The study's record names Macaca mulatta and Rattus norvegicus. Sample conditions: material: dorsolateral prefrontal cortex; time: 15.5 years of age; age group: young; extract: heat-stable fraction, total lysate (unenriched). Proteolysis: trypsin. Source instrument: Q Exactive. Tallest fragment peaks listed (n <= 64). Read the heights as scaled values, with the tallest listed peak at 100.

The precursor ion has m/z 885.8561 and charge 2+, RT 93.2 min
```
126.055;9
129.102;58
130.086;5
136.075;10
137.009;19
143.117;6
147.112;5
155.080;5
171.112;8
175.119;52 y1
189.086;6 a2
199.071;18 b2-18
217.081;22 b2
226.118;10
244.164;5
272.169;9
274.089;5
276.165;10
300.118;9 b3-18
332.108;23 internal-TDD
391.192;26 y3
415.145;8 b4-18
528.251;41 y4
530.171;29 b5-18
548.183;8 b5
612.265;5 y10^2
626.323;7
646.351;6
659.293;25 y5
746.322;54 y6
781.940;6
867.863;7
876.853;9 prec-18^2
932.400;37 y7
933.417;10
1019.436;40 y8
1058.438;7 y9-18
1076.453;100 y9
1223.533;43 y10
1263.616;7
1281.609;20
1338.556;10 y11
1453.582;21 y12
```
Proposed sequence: ESTDDFGSWSMHTDR
Confidence: 99%
Modified residues: none
Observed mass: 1769.698 Da
Order not shown by the fragments: E1-S2, T13-D14